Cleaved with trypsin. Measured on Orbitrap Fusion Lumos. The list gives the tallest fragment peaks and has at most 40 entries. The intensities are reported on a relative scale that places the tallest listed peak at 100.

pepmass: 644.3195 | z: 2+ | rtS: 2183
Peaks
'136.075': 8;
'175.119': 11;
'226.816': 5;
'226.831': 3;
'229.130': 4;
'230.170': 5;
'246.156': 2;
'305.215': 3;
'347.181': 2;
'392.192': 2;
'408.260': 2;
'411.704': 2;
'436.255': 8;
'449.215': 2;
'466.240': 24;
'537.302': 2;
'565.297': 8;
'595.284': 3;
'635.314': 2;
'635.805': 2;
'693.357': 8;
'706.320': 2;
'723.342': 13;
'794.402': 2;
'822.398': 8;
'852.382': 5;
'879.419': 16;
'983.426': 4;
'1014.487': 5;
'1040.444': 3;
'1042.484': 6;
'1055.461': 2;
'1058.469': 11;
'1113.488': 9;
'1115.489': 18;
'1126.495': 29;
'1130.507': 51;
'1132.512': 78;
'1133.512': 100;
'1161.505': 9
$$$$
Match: (tmtpro)-MEQEGYAR
Est. probability: 99%
Elemental formula: C48[13C]7H87N13[15N]2O18S | Error: -0.4 ppm | Intensity explained: 31% | Bonds covered: 7 of 7 | Observed mass: 1286.624 Da
Assignments: imm. Y (136.075), y1 (175.119), y2-NH3 (229.130), y2 (246.156), whole tag (305.215), y3-NH3 (392.192), a1 (408.260), b1 (436.255), y4-NH3 (449.215), y4 (466.240), a2 (537.302), b2 (565.297), y5 (595.284), precursor-H2O²⁺ (635.314), precursor-NH3²⁺ (635.805), b3 (693.357), y6-NH3 (706.320), y6 (723.342), a4 (794.402), b4 (822.398), y7 (852.382), b5 (879.419), a6 (1014.487), b6 (1042.484)